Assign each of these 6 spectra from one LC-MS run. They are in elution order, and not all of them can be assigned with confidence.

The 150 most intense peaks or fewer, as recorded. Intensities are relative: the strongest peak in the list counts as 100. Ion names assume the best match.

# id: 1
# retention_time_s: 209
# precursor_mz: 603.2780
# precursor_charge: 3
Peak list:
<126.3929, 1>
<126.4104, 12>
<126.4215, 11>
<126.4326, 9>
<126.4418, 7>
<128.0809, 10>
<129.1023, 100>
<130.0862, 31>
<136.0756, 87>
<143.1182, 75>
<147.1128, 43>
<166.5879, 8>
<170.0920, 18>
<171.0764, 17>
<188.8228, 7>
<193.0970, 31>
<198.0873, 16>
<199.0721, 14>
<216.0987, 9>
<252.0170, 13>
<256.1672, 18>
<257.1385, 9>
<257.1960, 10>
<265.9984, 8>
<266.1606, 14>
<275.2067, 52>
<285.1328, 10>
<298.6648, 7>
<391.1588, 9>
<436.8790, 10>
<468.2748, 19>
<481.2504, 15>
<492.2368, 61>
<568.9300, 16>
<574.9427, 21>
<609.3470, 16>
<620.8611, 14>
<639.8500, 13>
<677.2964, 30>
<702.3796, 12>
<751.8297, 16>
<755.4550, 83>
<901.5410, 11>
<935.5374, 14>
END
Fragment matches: none made
Top candidate: no reliable match

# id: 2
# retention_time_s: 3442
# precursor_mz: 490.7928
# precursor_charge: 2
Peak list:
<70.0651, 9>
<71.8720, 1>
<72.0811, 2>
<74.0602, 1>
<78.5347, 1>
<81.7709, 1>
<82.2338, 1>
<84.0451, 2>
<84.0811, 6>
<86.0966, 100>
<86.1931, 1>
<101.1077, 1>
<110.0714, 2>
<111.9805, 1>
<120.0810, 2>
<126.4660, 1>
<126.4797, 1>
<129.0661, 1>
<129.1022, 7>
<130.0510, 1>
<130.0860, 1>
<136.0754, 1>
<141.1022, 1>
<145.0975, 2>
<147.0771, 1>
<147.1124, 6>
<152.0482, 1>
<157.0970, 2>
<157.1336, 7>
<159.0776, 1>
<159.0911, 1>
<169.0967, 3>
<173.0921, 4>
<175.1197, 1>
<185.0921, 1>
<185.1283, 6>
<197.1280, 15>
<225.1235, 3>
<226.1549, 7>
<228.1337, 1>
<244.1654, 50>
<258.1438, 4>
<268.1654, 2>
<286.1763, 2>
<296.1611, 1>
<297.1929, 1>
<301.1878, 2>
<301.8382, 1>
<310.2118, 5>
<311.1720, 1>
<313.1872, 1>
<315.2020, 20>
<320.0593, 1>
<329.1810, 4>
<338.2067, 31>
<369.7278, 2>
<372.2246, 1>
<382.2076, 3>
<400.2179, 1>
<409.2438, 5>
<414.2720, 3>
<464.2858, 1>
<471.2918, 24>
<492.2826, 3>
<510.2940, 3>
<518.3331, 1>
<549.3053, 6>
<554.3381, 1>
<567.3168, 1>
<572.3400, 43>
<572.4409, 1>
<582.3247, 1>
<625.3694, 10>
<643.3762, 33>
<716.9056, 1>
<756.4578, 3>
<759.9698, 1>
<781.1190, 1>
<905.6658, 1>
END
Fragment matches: y1 at 147.11, y2 at 244.17, y4 at 471.29, y7^2+ at 369.73, b5 at 510.29, y1-H2O at 129.10, y1-NH3 at 130.09, y2-H2O at 226.15, b2-H2O at 225.12, b3-H2O at 296.16, a3 at 286.18, internal-AP-CO at 141.10, internal-SA at 159.08, internal-AP at 169.10, internal-PV at 197.13, internal-NL at 228.13, internal-APV at 268.17, internal-PVN at 311.17, internal-APVN at 382.21, Imm-P at 70.07, Imm-V at 72.08, Imm-K-NH3 at 84.08, Imm-L/I at 86.10, Imm-K at 101.11
Top candidate: [Acetyl]-LSAPVNLPK
How sure: 55%

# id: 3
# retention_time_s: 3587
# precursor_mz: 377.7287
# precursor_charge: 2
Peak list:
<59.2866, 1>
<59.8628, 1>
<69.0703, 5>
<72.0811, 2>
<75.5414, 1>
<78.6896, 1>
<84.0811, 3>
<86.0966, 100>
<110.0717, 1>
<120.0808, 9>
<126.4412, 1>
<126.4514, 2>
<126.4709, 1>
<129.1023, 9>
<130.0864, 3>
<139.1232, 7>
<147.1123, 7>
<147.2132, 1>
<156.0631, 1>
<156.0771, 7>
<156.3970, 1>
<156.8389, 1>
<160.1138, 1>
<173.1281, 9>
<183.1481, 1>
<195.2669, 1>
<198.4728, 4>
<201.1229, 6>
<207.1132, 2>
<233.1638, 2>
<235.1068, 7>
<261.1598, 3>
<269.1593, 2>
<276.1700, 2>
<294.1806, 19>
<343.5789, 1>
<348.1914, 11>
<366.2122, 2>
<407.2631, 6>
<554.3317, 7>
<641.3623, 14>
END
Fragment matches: none made
Top candidate: not identified

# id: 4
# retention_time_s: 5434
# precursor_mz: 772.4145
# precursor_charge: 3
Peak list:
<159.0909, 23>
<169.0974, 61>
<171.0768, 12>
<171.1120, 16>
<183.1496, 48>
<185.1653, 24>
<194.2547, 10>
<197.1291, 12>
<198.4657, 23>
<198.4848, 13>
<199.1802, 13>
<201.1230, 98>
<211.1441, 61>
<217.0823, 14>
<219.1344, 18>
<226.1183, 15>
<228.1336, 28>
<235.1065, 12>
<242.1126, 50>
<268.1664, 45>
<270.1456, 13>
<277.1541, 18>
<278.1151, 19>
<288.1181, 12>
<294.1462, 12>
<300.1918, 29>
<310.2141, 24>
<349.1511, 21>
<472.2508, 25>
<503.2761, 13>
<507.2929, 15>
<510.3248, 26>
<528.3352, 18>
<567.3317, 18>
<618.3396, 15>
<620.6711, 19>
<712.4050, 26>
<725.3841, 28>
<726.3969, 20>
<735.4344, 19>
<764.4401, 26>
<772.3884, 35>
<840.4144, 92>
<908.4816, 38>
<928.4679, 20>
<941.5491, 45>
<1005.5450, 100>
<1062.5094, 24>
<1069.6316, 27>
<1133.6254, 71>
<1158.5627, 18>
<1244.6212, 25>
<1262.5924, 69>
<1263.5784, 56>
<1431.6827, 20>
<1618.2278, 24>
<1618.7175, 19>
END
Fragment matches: none made
Top candidate: not identified

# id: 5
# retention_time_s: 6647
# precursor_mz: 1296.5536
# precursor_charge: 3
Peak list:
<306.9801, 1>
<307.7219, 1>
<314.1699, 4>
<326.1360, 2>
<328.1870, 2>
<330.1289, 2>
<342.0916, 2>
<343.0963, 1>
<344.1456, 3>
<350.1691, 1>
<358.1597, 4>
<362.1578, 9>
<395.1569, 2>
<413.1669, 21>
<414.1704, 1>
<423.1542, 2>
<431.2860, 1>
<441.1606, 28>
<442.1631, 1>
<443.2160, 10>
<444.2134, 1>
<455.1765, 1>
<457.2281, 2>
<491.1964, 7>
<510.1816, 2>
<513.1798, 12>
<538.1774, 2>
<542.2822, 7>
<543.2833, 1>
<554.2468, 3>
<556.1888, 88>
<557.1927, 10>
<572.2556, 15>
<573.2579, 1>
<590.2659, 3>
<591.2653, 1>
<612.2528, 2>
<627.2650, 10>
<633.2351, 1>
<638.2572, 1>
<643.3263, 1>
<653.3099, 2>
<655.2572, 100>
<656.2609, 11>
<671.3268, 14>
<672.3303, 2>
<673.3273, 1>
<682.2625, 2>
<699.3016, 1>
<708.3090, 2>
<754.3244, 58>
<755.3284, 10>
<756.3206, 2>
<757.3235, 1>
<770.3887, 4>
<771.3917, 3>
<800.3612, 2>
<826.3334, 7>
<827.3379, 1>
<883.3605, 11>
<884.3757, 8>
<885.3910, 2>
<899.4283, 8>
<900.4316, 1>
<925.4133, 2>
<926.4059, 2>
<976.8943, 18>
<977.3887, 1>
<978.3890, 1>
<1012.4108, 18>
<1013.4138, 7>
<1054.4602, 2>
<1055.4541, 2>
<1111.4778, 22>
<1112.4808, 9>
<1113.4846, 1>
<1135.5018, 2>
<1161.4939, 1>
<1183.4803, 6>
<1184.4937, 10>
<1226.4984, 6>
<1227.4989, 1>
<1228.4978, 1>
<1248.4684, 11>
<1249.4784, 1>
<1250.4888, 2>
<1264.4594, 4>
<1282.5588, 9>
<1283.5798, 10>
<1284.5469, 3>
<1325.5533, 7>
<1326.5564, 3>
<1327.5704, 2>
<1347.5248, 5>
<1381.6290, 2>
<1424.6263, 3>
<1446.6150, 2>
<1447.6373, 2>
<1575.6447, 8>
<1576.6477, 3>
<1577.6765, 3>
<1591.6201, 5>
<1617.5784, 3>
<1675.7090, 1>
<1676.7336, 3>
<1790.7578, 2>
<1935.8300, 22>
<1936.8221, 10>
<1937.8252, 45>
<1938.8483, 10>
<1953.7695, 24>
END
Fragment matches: none made
Top candidate: not identified

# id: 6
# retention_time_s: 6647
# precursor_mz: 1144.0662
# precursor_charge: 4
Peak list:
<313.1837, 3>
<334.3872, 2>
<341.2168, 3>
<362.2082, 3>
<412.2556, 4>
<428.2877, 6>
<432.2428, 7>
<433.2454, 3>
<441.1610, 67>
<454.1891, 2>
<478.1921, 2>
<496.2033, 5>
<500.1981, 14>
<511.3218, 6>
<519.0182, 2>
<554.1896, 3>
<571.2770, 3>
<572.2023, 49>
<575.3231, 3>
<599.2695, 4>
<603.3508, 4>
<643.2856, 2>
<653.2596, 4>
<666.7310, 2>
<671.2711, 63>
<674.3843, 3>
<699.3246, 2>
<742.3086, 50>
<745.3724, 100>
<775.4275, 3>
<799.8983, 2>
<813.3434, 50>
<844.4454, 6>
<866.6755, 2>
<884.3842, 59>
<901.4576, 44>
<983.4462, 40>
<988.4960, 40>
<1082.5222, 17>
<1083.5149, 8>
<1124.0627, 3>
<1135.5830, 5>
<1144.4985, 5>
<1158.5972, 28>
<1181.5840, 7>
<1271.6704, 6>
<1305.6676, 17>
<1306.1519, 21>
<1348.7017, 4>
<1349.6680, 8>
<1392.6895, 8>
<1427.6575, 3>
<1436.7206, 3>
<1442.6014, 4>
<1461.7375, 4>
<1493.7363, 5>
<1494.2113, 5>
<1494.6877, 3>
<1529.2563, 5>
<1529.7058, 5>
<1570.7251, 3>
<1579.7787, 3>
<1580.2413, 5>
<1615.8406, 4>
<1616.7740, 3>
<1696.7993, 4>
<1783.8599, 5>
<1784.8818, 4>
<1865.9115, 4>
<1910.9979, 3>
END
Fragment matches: none made
Top candidate: unidentified

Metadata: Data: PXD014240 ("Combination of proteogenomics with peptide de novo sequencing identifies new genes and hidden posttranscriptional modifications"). Sampled organism(s): Sordaria macrospora. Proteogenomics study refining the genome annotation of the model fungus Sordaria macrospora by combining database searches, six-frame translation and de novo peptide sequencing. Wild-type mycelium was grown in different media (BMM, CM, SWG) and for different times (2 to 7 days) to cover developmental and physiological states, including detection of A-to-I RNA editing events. Sample details: strain: R19027 (wild type); genotype: wild type; genome: PRJNA391581; material: mycelium; time: 7 days; medium: BMM liquid medium; method: trypsin digestion, pH 8. Protease for the digest: trypsin.